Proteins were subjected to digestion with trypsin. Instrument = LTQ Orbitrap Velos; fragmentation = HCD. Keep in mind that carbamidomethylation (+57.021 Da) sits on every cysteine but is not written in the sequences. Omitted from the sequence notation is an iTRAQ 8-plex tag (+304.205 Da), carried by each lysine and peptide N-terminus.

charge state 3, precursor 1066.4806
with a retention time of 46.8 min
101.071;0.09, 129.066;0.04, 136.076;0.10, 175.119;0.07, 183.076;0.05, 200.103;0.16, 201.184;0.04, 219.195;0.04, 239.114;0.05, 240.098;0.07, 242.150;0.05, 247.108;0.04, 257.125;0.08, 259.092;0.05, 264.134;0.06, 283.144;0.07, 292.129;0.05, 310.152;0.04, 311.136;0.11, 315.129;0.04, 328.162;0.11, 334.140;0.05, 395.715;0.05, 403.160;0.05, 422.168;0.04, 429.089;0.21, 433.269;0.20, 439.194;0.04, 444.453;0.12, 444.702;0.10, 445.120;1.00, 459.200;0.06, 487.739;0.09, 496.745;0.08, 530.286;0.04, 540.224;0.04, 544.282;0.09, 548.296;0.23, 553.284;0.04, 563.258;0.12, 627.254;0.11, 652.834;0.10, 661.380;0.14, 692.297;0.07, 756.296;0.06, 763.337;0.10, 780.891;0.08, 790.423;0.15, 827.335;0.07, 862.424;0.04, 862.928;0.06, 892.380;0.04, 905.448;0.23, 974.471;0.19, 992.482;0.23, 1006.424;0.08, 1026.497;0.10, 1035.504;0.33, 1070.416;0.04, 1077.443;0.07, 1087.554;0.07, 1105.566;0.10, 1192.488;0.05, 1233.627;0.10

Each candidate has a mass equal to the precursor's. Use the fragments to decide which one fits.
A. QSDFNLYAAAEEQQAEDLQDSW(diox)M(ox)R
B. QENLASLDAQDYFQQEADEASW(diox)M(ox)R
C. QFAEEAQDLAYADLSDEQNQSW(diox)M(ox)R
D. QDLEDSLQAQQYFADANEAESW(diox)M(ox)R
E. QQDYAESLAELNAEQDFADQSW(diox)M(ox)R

Answer: D
b and y ions matched to peaks: 4 for A, 5 for B, 4 for C, 14 for D and 4 for E.

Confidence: 90%
Fragment assignments:
101.071  Imm-Q
136.076  Imm-Y
175.119  y1
315.129  int. ANE
328.162  int. QAQ
334.140  int. FAD
433.269  b1
439.194  int. QYF
530.286  b2-H2O
540.224  y3
548.296  b2
563.258  y4-CH4SO
627.254  y4
661.380  b3
692.297  y5-CH4SO
756.296  y5
763.337  y6-CH4SO
790.423  b4
827.335  y6
892.380  y7-CH4SO
905.448  b5
974.471  b6-H2O
992.482  b6
1006.424  y8-CH4SO
1070.416  y8
1077.443  y9-CH4SO
1087.554  b7-H2O
1105.566  b7
1192.488  y10-CH4SO
1233.627  b8